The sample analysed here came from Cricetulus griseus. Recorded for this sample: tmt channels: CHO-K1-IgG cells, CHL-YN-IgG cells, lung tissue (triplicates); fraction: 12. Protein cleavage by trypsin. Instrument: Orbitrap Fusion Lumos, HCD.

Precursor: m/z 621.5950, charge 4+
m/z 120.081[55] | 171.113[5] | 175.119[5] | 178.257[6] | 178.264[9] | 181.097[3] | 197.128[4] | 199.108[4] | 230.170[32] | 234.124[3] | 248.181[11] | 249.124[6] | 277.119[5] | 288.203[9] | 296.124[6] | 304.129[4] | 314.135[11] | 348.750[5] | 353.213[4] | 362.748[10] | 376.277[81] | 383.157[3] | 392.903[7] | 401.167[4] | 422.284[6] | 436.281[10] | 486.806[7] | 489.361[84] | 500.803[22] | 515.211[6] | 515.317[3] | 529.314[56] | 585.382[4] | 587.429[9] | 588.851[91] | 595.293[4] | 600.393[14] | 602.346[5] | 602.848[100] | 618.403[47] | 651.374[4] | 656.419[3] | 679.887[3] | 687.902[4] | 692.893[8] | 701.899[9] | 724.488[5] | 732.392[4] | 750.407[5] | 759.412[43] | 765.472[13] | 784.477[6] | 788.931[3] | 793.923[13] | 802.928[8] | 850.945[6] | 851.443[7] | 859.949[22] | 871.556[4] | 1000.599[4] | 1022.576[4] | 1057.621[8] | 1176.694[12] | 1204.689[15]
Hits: {"(+229.16)-K(+229.16)HFEGFPTDSNFELK(+229.16)": "near certain, 99%"}
Modified residues: a TMT 6/10/11-plex tag on the N-terminus, a TMT 6/10/11-plex tag on K1 and a TMT 6/10/11-plex tag on K15
Elemental formula: C107[13C]12H178N23[15N]3O31
Mass error: +1.8 ppm
Stretches of unproven order: none
Matched peaks: 602.848 (b6^2+), 489.361 (y2), 376.277 (y1), 529.314 (b5^2+), 120.081 (Imm-F), 618.403 (y3), 759.412 (b9^2+), 230.170 (cleaved tag), 859.949 (b11^2+), 500.803 (b4^2+), 1204.689 (b6), 600.393 (y3-18), 793.923 (b10-18^2+), 765.472 (y4), 1176.694 (a6), 314.135 (int PTD), 362.748 (b2^2+), 436.281 (b3^2+), 701.899 (b8^2+), 587.429 (b1), 1057.621 (b5), 692.893 (b8-18^2+), 802.928 (b10^2+), 851.443 (b11-17^2+), 249.124 (int FE-28), 850.945 (b11-18^2+), 296.124 (int PTD-18), 515.211 (int PTDSN), 277.119 (int FE), 724.488 (b2), 750.407 (b9-18^2+), 171.113 (int PT-28), 1000.599 (b4), 353.213 (b5^3+), 199.108 (int PT), 401.167 (int PTDS), 871.556 (b3), 651.374 (b7^2+), 181.097 (int PT-18)